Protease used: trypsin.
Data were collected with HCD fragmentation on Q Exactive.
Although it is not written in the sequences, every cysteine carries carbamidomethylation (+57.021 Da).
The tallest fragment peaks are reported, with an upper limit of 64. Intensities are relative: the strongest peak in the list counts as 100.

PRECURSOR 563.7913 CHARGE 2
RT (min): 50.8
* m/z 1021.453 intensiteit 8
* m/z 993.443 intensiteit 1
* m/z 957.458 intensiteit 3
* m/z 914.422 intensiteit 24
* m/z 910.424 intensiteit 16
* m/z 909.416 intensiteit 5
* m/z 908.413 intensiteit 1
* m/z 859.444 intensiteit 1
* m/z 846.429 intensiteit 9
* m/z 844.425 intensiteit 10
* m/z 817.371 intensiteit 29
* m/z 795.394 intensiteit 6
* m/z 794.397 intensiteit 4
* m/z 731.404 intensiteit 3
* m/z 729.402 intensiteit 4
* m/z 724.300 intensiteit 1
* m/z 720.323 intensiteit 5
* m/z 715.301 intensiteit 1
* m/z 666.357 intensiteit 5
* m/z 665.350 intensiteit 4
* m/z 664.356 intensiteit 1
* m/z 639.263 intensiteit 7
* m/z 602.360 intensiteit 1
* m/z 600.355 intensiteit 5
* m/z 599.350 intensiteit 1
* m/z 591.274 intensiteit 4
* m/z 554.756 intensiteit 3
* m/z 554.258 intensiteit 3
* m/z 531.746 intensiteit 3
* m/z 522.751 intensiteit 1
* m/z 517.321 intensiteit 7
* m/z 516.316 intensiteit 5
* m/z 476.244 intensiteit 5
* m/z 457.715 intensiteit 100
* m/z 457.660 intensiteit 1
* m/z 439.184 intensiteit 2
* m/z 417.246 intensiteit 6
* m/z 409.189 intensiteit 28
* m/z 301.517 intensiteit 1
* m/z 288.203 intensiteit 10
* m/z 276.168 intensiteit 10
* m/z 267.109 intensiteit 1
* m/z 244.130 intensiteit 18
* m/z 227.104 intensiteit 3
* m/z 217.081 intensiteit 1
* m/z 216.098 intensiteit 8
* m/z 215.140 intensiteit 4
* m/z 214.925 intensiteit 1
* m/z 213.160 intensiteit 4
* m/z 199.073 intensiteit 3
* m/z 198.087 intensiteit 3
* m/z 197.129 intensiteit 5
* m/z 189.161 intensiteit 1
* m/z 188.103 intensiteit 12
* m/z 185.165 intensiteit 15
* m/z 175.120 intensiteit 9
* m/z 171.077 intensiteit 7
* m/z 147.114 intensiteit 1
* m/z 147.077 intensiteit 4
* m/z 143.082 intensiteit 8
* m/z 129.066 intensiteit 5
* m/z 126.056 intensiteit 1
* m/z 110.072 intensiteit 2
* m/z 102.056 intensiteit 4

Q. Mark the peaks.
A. y1 at 175.120, y2 at 276.168, y4 at 476.244, y5 at 591.274, y6 at 720.323, y7 at 817.371, y7^2 at 409.189, y8 at 914.422, y8^2 at 457.715, b2 at 213.160, a2 at 185.165, int(PE) at 227.104, int(PPED) at 439.184, int(PPEDAE) at 639.263, imm. E at 102.056

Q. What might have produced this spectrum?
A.
#1 VLPPEDAETR (secure)